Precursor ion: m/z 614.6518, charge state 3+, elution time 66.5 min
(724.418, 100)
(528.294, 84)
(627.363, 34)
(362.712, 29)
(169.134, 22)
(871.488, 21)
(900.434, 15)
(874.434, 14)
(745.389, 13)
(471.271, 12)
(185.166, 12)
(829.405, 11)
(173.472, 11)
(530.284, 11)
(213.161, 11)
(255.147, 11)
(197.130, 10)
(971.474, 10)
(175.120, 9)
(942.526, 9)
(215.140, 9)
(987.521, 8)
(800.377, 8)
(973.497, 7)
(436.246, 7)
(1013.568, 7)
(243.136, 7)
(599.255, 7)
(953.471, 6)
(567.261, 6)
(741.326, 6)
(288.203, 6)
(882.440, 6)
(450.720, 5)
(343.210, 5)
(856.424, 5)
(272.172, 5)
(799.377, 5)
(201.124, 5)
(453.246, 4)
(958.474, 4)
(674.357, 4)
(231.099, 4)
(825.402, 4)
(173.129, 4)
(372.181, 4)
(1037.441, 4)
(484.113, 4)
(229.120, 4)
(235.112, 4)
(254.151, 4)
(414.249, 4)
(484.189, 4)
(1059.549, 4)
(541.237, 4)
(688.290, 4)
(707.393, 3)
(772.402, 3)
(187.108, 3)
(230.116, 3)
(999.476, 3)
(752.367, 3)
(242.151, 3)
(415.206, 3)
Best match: VLETEEQAAFPVGGAAPR
Assignment confidence: high, 99%
Close rivals: none
Mods: none
Precursor error: +0.9 ppm
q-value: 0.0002
Measured neutral mass: 1840.934 Da
Ion assignments:
ion	m/z
y1+	175.120
y2+	272.172
y3+	343.210
y4+	414.249
y5+	471.271
y6+	528.294
y7+	627.363
y8+	724.418
y8++	362.712
y9+	871.488
y9++	436.246
y10+	942.526
y11+	1013.568
b2+	213.161
b7+	829.405
b8+	900.434
b9+	971.474
y2-NH3+	255.147
y8-NH3+	707.393
b8-H2O+	882.440
b9-H2O+	953.471
a2+	185.166
internal-PV-CO	169.134
internal-PV	197.130
internal-LE-CO	215.140
internal-ET	231.099
internal-LE	243.136
internal-PVG	254.151
internal-PVGGAA	453.246

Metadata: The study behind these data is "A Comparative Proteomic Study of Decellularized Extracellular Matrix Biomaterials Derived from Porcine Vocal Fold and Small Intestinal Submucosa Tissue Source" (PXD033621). Species of origin: Sus scrofa. The digest was prepared with trypsin. Instrument used: Orbitrap Fusion.